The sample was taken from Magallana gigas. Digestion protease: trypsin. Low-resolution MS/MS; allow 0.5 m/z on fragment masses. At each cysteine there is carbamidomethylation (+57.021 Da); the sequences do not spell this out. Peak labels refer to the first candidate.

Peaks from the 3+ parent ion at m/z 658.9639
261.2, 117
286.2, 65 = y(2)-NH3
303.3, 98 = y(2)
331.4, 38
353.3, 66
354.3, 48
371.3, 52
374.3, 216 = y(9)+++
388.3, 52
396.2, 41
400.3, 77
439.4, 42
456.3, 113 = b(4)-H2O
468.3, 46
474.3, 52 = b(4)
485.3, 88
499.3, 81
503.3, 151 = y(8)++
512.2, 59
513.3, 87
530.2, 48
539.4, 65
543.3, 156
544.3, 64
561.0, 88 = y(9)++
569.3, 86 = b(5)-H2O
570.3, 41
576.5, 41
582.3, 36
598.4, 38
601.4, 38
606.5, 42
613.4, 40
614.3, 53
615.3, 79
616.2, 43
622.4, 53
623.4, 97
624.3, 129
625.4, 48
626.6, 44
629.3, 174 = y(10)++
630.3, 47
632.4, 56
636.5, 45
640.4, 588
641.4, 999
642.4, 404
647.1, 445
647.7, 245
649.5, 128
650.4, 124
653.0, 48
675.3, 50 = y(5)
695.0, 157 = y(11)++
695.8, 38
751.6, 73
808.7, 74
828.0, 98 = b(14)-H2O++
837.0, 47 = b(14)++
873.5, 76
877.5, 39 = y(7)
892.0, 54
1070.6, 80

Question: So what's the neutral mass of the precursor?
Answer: Computed: 1973.870 Da. Method: (m/z − 1.00728) × 3.

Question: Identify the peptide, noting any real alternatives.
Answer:
* ETENLMHDKSDENEKR	confident, 99%

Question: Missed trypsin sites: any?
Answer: The chain stayed uncut after K9 and K15, which makes 2.

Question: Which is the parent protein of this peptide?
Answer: Uncharacterized protein (A0A8W8NJR2), residues 389 to 404 (not unique: other genes encoding it, 6).